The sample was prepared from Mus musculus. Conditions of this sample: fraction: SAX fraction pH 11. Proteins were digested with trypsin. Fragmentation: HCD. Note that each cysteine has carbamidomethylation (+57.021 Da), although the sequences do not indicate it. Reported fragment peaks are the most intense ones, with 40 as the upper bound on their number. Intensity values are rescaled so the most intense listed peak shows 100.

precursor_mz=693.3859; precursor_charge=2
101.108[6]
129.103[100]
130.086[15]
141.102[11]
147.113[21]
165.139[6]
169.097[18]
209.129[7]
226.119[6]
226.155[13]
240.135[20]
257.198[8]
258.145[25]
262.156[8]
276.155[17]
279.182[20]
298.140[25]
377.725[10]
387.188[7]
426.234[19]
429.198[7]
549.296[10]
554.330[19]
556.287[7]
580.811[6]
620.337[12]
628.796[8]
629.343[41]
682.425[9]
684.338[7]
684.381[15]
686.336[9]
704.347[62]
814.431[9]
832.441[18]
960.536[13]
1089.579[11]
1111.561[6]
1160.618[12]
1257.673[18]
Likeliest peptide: KPAEKKPTTEEK
Estimated confidence: almost certain, 99%
Lower-ranked matches: nothing close
Elemental formula: C60H104N16O21; Calculated mass: 1384.7562 Da; Cleavages seen: 8 of 11; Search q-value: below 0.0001; Protein match: Large ribosomal subunit protein uL4 (Rpl4, Q9D8E6); Protein positions: 404-415; Species: Mus musculus
Ion assignments:
147.113 y1
276.155 y2
704.347 y6
832.441 y7
960.536 y8
1089.579 y9
1160.618 y10
580.811 y10++
1257.673 y11
629.343 y11++
226.155 b2
426.234 b4
554.330 b5
682.425 b6
620.337 b11++
129.103 y1-H2O
130.086 y1-NH3
258.145 y2-H2O
387.188 y3-H2O
686.336 y6-H2O
814.431 y7-H2O
209.129 b2-NH3
279.182 b3-H2O
101.108 a1
684.381 precursor-H2O++
141.102 internal PA-CO
169.097 internal PA
257.198 internal KK
298.140 internal PAE
429.198 internal PTTE